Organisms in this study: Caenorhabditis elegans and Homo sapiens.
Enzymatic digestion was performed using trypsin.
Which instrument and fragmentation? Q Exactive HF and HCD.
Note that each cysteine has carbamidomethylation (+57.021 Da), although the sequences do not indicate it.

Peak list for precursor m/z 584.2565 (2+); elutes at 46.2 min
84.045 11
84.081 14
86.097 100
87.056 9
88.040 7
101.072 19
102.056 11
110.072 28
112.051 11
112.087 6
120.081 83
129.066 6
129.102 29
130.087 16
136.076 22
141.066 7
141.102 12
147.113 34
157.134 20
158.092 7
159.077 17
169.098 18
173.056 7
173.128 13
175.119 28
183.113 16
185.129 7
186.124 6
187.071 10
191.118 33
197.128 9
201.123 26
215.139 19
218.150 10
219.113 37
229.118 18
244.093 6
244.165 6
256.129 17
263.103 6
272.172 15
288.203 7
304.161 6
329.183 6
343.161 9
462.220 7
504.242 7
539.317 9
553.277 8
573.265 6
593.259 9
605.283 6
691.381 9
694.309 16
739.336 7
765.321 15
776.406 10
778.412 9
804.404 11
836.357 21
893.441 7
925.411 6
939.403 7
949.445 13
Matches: {"LDNMTMDEAK": "99%"}
Chemical formula: C46H78N12O19S2
Theoretical neutral mass: 1166.4948 Da
Mass error: +3.2 ppm
Explained intensity: 34%
Bonds covered: 7 of 9
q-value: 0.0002
From protein: ACB domain-containing protein (maa-1, Q9XTZ5)
Protein positions: 64-73
Organism: Caenorhabditis elegans
Residues the ladder does not order: L1-D2, D7-E8
Interpreted peaks:
ion	m/z
imm. E-H2O	84.045
imm. K-NH3	84.081
imm. L/I	86.097
imm. N	87.056
imm. D	88.040
imm. E	102.056
y(1)-H2O	129.102
y(1)-NH3	130.087
y(1)	147.113
a(2)	201.123
y(2)	218.150
b(2)	229.118
y(3)-H2O	329.183
b(3)	343.161
y(4)	462.220
y(5)	593.259
y(6)	694.309